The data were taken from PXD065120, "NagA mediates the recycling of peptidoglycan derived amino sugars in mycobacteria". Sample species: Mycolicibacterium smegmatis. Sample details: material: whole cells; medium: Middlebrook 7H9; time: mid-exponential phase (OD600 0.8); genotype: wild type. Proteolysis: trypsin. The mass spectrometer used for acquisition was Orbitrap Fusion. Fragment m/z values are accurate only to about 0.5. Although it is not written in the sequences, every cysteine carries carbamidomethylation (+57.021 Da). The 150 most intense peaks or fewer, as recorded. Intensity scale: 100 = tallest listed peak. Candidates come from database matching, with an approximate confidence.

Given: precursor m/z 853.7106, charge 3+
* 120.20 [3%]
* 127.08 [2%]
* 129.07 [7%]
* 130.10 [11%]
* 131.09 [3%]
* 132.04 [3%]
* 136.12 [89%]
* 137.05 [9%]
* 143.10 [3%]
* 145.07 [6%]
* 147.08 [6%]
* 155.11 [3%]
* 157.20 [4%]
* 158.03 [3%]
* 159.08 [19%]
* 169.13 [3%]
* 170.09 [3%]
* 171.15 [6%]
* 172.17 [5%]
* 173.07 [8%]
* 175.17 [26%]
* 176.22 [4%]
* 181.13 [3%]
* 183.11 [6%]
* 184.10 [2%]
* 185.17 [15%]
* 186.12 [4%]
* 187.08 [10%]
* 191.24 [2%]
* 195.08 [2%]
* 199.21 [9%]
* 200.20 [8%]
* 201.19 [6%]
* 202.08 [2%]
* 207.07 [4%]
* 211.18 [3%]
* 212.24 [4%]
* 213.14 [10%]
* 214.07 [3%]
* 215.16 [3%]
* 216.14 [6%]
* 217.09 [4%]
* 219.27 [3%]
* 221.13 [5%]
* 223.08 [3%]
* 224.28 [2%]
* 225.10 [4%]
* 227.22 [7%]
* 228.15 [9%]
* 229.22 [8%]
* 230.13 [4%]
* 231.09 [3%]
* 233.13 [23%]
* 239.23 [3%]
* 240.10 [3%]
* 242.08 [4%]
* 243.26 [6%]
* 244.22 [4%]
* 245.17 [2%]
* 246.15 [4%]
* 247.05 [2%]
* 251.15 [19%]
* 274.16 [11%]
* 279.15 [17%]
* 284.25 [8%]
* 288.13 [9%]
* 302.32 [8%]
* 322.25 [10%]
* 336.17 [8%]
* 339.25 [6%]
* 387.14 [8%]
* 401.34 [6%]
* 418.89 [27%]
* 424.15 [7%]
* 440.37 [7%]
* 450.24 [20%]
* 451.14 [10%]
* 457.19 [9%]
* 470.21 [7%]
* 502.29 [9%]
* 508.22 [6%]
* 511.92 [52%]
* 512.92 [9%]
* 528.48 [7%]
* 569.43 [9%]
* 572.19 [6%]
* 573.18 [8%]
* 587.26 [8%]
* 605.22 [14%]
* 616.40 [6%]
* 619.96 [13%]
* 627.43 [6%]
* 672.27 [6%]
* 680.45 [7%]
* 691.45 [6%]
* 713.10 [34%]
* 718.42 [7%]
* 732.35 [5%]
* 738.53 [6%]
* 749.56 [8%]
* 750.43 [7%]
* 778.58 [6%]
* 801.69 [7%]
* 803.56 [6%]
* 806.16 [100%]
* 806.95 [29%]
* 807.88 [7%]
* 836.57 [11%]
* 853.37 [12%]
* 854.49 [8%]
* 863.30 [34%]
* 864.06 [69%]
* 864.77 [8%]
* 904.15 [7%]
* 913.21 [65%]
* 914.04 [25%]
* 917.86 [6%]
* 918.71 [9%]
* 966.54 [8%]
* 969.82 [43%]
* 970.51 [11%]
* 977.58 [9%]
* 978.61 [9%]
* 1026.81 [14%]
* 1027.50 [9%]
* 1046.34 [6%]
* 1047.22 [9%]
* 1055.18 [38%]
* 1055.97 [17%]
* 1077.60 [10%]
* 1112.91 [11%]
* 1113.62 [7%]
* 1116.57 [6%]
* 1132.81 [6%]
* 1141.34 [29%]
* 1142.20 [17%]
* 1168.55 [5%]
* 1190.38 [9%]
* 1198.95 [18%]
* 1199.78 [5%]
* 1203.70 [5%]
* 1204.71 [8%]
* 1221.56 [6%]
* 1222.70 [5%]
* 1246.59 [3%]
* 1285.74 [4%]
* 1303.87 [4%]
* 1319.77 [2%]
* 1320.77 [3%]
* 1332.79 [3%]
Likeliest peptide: YDGDGNLVDWWTDADRTEFGAR
How sure: secure
Error: +0.0 ppm
Taxon: Mycolicibacterium smegmatis
Observed mass: 2558.110 Da
Stretches of unproven order: A14-D15, T17-E18, F19-G20
Annotation: F immonium at 120.20 | Y immonium at 136.12 | W immonium at 159.08 | y1 at 175.17 | y2-18 at 228.15 | y2 at 246.15 | a2 at 251.15 | b2 at 279.15 | b3 at 336.17 | y7^2+ at 418.89 | y4 at 450.24 | b5 at 508.22 | y9^2+ at 511.92 | y10^2+ at 569.43 | b6-17 at 605.22 | y11^2+ at 619.96 | y6 at 680.45 | y12^2+ at 713.10 | y13^2+ at 806.16 | y7 at 836.57 | y14^2+ at 863.30 | y15^2+ at 913.21 | y16^2+ at 969.82 | y17^2+ at 1026.81 | y18^2+ at 1055.18 | y19^2+ at 1112.91 | y20^2+ at 1141.34 | y21^2+ at 1198.95